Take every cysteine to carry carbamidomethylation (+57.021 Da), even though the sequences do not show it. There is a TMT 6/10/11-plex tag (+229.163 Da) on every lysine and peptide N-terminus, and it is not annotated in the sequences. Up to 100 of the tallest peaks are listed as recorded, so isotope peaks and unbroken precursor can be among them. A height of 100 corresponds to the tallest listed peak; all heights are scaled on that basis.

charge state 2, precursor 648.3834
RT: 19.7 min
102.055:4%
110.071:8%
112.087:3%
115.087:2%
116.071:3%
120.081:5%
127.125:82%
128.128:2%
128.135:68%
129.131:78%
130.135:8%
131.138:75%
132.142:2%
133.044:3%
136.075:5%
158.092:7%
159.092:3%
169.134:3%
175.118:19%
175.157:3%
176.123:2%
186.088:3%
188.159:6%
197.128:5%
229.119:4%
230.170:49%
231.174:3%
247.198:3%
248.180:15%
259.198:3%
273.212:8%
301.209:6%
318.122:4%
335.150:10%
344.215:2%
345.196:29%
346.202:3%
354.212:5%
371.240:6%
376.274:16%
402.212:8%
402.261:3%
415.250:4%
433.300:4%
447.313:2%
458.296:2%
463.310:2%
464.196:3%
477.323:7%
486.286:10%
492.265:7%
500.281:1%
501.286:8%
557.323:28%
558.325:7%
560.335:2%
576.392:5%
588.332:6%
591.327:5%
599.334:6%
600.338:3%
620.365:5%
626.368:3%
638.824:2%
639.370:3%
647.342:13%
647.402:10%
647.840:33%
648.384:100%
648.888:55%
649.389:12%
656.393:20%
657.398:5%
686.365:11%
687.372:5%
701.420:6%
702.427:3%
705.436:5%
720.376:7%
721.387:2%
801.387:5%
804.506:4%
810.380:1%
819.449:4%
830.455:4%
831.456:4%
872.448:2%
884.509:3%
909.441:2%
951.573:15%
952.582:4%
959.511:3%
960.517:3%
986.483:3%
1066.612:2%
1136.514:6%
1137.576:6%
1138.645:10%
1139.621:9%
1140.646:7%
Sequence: DFVEVTK
Assignment confidence: firm
Other candidates: none
Modified residues: only the fixed ones
Elemental formula: C54[13C]8H100N10[15N]2O17
Calculated monoisotopic mass: 1294.7538 Da
Precursor error: -1.2 ppm
Share of listed intensity explained: 61%
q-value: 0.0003
Protein: Probable transaldolase (fsa, A0A5P6NDR4)
Location: 38-44
Protein's organism: Qipengyuania flava
Order not fixed by the main ion series: none
Matched peaks: 376.27: y1, 477.32: y2, 576.39: y3, 705.44: y4, 804.51: y5, 951.57: y6, 345.20: b1, 492.27: b2, 591.33: b3, 720.38: b4, 819.45: b5, 344.22: y4-H2O 2+, 639.37: parent-H2O 2+, 648.38: parent 2+, 102.06: imm(E), 120.08: imm(F), 230.17: cleaved tag, 127.13: tag reporter, 128.13: tag reporter, 128.14: tag reporter, 129.13: tag reporter, 130.14: tag reporter, 131.14: tag reporter, 132.14: tag reporter 13C, 231.17: cleaved tag 13C, 346.20: b1 13C, 648.89: parent 2+ 13C, 649.39: parent 2+ 13C2, 952.58: y6 13C

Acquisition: In terms of species, the sample is from Qipengyuania flava. The study asks how the cold-seep bacterium Erythrobacter flavus 21-3, which lacks the Sox complex, oxidises thiosulfate and makes zero-valent sulfur. TMT proteomics compared cells grown in 2216E medium with or without 40 mM thiosulfate, harvested at 18 h and 36 h, in three biological replicates. Candidate genes were then tested with knockout mutants. Digestion: trypsin. Spectra from Q Exactive Plus, fragmentation method HCD.